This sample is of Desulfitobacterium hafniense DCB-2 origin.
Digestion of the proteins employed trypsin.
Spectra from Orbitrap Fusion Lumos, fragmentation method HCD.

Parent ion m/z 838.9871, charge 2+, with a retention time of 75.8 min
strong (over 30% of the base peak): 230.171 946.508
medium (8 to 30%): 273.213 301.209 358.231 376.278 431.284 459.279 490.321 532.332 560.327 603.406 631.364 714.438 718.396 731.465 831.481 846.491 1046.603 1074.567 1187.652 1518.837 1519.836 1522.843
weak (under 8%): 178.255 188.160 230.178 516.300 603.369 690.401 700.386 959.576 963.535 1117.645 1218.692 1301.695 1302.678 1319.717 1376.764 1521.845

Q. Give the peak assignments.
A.
m/z 376.278: y1
m/z 490.321: y2
m/z 603.406: y3
m/z 731.465: y4
m/z 846.491: y5
m/z 959.576: y6
m/z 1046.603: y7
m/z 1117.645: y8
m/z 1218.692: y9
m/z 1376.764: y11
m/z 301.209: b1
m/z 358.231: b2
m/z 459.279: b3
m/z 560.327: b4
m/z 631.364: b5
m/z 718.396: b6
m/z 831.481: b7
m/z 946.508: b8
m/z 1074.567: b9
m/z 1187.652: b10
m/z 1301.695: b11
m/z 714.438: y4-NH3
m/z 700.386: b6-H2O
m/z 273.213: a1
m/z 431.284: a3
m/z 532.332: a4
m/z 603.369: a5
m/z 690.401: a6
m/z 230.171: cleaved tag

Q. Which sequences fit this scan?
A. [TMT6plex]-AGTTASLDQLNK[TMT6plex], firm, 99%

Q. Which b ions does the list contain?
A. b1, b2, b3, b4, b5, b6, b7, b8, b9, b10 and b11.

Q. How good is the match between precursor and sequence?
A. m/z (calc) = 838.9828; error = +5.1 ppm.

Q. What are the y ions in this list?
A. y1, y2, y3, y4, y5, y6, y7, y8, y9 and y11.

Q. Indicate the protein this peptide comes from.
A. NADPH-dependent FMN reductase (Dhaf_2588, B8FVA6), residues 126 to 137.